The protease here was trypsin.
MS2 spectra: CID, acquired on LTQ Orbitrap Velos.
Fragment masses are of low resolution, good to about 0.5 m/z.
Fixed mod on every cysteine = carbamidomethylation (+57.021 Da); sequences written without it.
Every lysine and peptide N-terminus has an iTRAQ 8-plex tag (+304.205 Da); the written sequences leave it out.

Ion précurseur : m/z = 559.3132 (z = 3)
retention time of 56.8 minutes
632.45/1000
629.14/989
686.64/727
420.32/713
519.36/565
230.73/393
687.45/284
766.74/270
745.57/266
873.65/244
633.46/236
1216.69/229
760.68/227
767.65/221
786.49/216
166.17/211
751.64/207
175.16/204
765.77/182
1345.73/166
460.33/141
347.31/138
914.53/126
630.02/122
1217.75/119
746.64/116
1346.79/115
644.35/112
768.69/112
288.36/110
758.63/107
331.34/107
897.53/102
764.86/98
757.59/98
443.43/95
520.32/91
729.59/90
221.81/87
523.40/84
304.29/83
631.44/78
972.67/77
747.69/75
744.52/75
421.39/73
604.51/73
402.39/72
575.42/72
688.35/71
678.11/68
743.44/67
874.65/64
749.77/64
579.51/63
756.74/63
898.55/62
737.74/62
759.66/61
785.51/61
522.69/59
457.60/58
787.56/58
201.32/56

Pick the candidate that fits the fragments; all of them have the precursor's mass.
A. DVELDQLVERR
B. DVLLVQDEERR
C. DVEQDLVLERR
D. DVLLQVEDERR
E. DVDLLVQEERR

Candidate D: DVLLQVEDERR. Count of matched b and y ions: 12 for A, 16 for B, 13 for C, 20 for D and 13 for E.

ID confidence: 99%
Labelled peaks:
y2++ 166.17
y1+ 175.16
y3++ 230.73
y4++ 288.36
y2+ 331.34
y6++ 402.39
b1+ 420.32
b1+ iso1 421.39
y3+ 460.33
b2+ 519.36
b2+ iso1 520.32
y8++ 522.69
y4+ 575.42
y9++ 579.51
a3+ 604.51
y10++ 629.14
b3+ 632.45
b3+ iso1 633.46
b4+ 745.57
b4+ iso1 746.64
b10++ 751.64
y6-H2O+ 785.51
b5+ 873.65
b5+ iso1 874.65
y7-NH3+ 914.53
b6+ 972.67
b8+ 1216.69
b8+ iso1 1217.75
b9+ 1345.73
b9+ iso1 1346.79